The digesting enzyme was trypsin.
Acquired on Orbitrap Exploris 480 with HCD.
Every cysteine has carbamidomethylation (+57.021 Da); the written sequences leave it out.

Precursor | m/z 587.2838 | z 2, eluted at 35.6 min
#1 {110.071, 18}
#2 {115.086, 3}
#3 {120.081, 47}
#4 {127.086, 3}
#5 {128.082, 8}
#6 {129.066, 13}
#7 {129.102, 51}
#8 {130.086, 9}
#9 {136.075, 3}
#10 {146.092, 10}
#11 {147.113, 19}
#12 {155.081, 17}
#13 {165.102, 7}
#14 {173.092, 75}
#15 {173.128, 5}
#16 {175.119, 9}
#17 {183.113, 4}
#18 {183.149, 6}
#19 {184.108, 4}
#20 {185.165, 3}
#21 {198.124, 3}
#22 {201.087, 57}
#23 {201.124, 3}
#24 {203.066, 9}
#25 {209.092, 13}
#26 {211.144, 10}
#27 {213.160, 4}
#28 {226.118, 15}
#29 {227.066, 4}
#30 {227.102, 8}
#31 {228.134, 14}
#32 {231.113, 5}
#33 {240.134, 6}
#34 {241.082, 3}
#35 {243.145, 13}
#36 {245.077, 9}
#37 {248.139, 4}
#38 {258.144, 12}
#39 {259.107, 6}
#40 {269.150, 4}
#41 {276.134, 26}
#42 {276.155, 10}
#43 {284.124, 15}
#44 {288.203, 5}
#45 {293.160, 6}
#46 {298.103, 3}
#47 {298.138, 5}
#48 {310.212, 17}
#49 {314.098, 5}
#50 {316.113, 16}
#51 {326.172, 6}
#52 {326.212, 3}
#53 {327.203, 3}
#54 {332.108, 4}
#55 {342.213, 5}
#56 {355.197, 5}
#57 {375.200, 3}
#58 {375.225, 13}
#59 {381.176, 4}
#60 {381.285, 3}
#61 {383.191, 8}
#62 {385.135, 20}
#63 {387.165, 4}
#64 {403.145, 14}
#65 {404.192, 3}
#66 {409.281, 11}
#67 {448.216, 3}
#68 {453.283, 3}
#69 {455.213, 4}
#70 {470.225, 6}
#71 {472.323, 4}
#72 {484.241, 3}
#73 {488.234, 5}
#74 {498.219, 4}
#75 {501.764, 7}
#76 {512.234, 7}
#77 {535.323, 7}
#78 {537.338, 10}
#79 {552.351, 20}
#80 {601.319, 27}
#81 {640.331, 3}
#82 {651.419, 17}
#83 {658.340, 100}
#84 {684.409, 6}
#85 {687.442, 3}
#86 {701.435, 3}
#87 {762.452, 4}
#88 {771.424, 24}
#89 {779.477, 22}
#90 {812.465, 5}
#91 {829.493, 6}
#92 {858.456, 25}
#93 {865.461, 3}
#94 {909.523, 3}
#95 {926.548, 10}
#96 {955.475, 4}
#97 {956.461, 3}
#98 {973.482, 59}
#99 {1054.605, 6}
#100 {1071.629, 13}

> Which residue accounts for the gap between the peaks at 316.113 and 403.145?
Delta = 87.032; match: serine (S) (residue mass 87.032).

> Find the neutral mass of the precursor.
Neutral mass: 1172.553 Da; formula: (m/z − 1.00728) × 2.

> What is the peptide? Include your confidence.
AEDSIGPEVEK (99%)

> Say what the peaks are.
127.09 = internal GP-CO; 129.10 = y1-H2O; 130.09 = y1-NH3; 147.11 = y1; 155.08 = internal GP; 173.09 = a2; 173.13 = internal SI-CO; 183.11 = internal SI-H2O; 201.09 = b2; 201.12 = internal SI; 203.07 = internal DS; 209.09 = internal PE-H2O; 227.07 = internal ED-H2O; 227.10 = internal PE; 245.08 = internal ED; 258.14 = y2-H2O; 276.16 = y2; 284.12 = internal GPE; 298.10 = b3-H2O; 314.10 = internal EDS-H2O; 316.11 = b3; 326.17 = internal PEV; 332.11 = internal EDS; 355.20 = internal SIGP; 375.23 = y3; 383.19 = internal GPEV; 385.14 = b4-H2O; 403.15 = b4; 455.21 = internal PEVE; 498.22 = b5-H2O; 601.32 = y5; 640.33 = y6-H2O; 658.34 = y6; 771.42 = y7; 858.46 = y8; 955.48 = y9-H2O; 956.46 = y9-NH3; 973.48 = y9

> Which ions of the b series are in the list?
b2, b3 and b4.

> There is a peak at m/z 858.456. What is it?
The peak at m/z 858.456 is the ion y8, which here means the last 8 residues (SIGPEVEK), charge 1+.

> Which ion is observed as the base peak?
m/z 658.340 is assigned as y6, that is, the last 6 residues (GPEVEK), charge 1+.

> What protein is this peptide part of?
Phosphoglycerate kinase (LOC100795933, I1KTX8, Glycine max), residues 174 to 184 (other genes whose proteins hold it: 1).